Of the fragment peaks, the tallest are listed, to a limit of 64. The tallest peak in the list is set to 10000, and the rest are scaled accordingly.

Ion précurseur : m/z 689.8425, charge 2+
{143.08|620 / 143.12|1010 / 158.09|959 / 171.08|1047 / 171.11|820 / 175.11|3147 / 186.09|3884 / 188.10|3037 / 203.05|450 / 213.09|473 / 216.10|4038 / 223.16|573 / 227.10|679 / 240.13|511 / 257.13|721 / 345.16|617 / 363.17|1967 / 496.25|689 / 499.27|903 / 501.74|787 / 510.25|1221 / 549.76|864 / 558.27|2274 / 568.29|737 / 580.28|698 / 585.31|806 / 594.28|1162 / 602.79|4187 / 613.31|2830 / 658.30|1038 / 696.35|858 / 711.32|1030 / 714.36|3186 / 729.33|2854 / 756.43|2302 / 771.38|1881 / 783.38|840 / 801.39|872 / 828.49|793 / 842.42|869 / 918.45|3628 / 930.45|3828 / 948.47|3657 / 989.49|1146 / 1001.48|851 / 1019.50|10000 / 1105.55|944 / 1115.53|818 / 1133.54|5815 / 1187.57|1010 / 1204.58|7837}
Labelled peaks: 175.11: y2+ +VG | 216.10: b2+ +NT | 363.17: b3+ +F | 613.31: b5+ +LH | 714.36: b6+ +T | 801.39: b7+ +S | 948.47: b8+ +F | 1019.50: b9+ +A | 510.25: b9++ | 1133.54: b10+ +N | 1204.58: b11+ +A | 602.79: b11++ | 345.16: b3-H2O+ | 696.35: b6-H2O+ | 783.38: b7-H2O+ | 930.45: b8-H2O+ | 1001.48: b9-H2O+ | 501.74: b9-NH3++ | 1115.53: b10-H2O+ | 558.27: b10-H2O++ | 594.28: b11-NH3++ | 188.10: a2+ | 585.31: a5+ | 143.12: AV-CO internal | 158.09: AN-CO internal | 171.11: AV internal | 186.09: AN internal | 257.13: ANA internal | 499.27: TFLH internal
Top candidate: NTFLHTSFANAVG
ID confidence: 99%
Alternative assignments: n/a
Mods: none | Chemical formula: C62H91N17O19 | Error: +2.0 ppm | Share of listed intensity explained: 75% | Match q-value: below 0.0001 | Observed mass: 1377.670 Da | Residues whose order the peaks leave open: N1-T2, L4-H5, V12-G13

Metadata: Which protease was used? None; the peptides were measured undigested. Acquisition was done on Q Exactive.